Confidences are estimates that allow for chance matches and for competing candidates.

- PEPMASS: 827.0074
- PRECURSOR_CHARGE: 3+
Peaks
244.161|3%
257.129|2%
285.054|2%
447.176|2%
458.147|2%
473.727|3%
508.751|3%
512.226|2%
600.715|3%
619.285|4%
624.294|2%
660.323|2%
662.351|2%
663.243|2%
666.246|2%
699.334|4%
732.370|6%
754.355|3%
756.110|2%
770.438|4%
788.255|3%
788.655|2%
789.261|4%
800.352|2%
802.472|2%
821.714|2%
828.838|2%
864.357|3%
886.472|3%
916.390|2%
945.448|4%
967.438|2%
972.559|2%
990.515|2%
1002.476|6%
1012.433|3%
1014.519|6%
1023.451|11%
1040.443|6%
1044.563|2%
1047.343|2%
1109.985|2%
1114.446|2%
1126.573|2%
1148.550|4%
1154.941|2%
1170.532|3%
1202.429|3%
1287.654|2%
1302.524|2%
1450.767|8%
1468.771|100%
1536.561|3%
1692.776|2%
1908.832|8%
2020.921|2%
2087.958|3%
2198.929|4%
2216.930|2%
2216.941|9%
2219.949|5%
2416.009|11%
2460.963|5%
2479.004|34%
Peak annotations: 512.226 (y10++) | 619.285 (y6) | 732.370 (y7) | 788.255 (b7) | 788.655 (y21+++) | 1023.451 (y10) | 1040.443 (y19++) | 1047.343 (b9-H2O) | 1114.446 (b10-CH4SO) | 1170.532 (y11) | 2198.929 (y20-H2O) | 2216.930 (y20) | 2479.004 (p)
Call: DM(ox)HGDSEYNIMFGPDIC(cam)GPGTK plus a sodium ion in place of a proton (+21.982 Da), site not determined
Confidence in the match: 0.40

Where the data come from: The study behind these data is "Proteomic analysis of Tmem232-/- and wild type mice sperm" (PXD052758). The sample was prepared from Mus musculus. Cleaved with trypsin. The instrument in this experiment was timsTOF Pro. Processing: isotope clusters collapsed and converted to charge 1; other peaks left as measured.